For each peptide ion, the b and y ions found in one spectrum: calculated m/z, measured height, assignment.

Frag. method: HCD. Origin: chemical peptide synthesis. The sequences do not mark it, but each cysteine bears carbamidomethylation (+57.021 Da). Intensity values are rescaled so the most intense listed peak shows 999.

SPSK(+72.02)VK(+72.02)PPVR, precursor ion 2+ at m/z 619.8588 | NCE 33
175.119 = 359 y1 | 185.092 = 300 b2 | 272.124 = 67 b3 | 371.240 = 89 y3 | 468.293 = 999 y4 | 472.240 = 155 b4 |
571.309 = 260 b5 | 576.343 = 295 y9++ | 668.409 = 820 y5 | 767.477 = 991 y6 | 771.425 = 76 b6 | 967.594 = 310 y7 |
1054.625 = 657 y8

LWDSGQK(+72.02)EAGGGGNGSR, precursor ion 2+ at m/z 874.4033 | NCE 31
175.119 = 632 y1 | 262.151 = 37 y2 | 300.171 = 657 b2 | 319.172 = 175 y3 | 415.198 = 489 b3 | 433.215 = 153 y4 |
490.237 = 217 y5 | 502.230 = 145 b4 | 531.252 = 113 y11++ | 547.258 = 374 y6 | 595.281 = 10 y12++ | 604.280 = 388 y7 |
623.792 = 29 y13++ | 661.301 = 919 y8 | 687.310 = 122 b6 | 715.321 = 51 b14++ | 724.822 = 27 y15++ | 732.338 = 999 y9 |
787.348 = 20 b16++ | 817.861 = 138 y16++ | 861.381 = 939 y10 | 887.426 = 92 b7 | 1016.468 = 140 b8 | 1061.497 = 679 y11 |
1087.505 = 17 b9 | 1189.556 = 153 y12 | 1201.548 = 13 b11 | 1246.577 = 437 y13 | 1258.570 = 15 b12 | 1333.609 = 325 y14 |
1448.636 = 568 y15 | 1634.715 = 14 y16

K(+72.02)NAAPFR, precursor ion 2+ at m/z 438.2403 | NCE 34
175.119 = 548 y1 | 315.166 = 278 b2 | 322.187 = 55 y2 | 386.203 = 224 b3 | 419.240 = 600 y3 | 457.241 = 13 b4 |
490.277 = 362 y4 | 561.314 = 999 y5 | 675.357 = 966 y6

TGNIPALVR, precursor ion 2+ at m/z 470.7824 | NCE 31
159.076 = 116 b2 | 175.119 = 168 y1 | 273.119 = 540 b3 | 278.184 = 70 y5++ | 334.726 = 1 y6++ | 386.203 = 83 b4 |
387.271 = 12 y3 | 458.309 = 62 y4 | 554.293 = 5 b6 | 555.361 = 999 y5 | 667.377 = 10 b7 | 668.445 = 41 y6 |
782.488 = 42 y7 | 839.510 = 33 y8

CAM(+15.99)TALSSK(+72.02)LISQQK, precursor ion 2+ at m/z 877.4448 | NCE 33
147.113 = 282 y1 | 275.171 = 125 y2 | 403.230 = 160 y3 | 490.262 = 999 y4 | 603.346 = 311 y5 | 716.430 = 254 y6 |
916.546 = 141 y7 | 1003.578 = 274 y8 | 1090.610 = 856 y9 | 1203.694 = 697 y10 | 1274.731 = 395 y11 | 1375.779 = 372 y12

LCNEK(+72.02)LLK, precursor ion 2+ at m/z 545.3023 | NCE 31
147.113 = 638 y1 | 260.197 = 279 y2 | 274.122 = 21 b2 | 373.281 = 127 y3 | 573.397 = 89 y4 | 702.440 = 112 y5 |
816.483 = 999 y6 | 976.513 = 28 y7

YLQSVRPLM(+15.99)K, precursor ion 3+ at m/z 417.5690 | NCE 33
147.113 = 536 y1 | 277.155 = 188 b2 | 294.148 = 325 y2 | 423.747 = 278 y7++ | 487.776 = 159 y8++ | 504.285 = 220 y4 |
544.318 = 145 y9++ | 660.386 = 213 y5 | 747.415 = 299 b6 | 759.455 = 310 y6 | 846.487 = 999 y7 | 974.545 = 103 y8

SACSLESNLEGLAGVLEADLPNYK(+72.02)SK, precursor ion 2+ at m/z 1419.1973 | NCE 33
147.113 = 200 y1 | 434.261 = 266 y3 | 597.324 = 211 y4 | 808.420 = 999 y6 | 921.504 = 340 y7 | 1349.695 = 231 y11 |
1505.785 = 323 y13

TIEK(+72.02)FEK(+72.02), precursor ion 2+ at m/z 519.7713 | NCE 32
215.139 = 405 b2 | 219.134 = 12 y1 | 344.182 = 27 b3 | 348.177 = 191 y2 | 348.184 = 191 y4++ | 412.705 = 18 y5++ |
469.247 = 48 y6++ | 495.245 = 260 y3 | 544.298 = 17 b4 | 691.366 = 10 b5 | 695.361 = 201 y4 | 820.409 = 1 b6 |
824.404 = 999 y5 | 937.488 = 101 y6